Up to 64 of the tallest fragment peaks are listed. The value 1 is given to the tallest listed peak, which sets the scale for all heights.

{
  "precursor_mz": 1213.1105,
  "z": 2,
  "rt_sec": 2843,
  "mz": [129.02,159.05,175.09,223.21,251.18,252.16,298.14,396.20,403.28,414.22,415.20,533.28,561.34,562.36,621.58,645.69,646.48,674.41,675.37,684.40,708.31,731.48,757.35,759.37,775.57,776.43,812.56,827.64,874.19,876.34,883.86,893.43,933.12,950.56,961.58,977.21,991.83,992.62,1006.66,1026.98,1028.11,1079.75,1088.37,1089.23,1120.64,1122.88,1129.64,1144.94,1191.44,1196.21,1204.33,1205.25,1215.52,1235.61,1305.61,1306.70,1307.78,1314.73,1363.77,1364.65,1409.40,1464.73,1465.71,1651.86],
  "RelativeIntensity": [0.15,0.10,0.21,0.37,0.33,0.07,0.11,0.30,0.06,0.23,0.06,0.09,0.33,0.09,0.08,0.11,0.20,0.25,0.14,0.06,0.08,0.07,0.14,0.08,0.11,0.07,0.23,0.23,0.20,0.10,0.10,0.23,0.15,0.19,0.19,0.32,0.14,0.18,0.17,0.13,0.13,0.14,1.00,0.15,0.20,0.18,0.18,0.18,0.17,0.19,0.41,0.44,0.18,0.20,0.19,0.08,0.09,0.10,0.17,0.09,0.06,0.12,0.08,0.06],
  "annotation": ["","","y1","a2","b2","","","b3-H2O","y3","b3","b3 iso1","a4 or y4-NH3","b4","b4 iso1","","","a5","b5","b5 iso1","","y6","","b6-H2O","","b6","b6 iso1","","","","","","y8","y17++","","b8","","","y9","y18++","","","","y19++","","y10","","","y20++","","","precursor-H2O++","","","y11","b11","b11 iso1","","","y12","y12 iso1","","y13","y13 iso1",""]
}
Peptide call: HIYFITGETKDQVANSAFVER (near certain, 99%)
Modified residues: none; Mass error: -0.4 ppm; Backbone bonds with an ion: 15 of 20; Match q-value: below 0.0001; Protein match: Heat shock protein HSP 90-alpha (Hsp90aa1, P07901); Protein positions: 491-511; Taxon: Mus musculus; Measured neutral mass: 2424.206 Da; Residues the ladder does not order: G7-E8, A14-N15, S16-F18, V19-E20

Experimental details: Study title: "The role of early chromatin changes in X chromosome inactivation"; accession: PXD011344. Organism: Mus musculus. Conditions of this sample: strain: TX1072 female embryonic stem cell line or derived clone; material: embryonic stem cell nuclear extract; extract: anti-FLAG immunoprecipitation, on-bead digest. Digested with trypsin. MS2 spectra: HCD, acquired on Orbitrap Fusion. Fragment masses are of low resolution, good to about 0.5 m/z.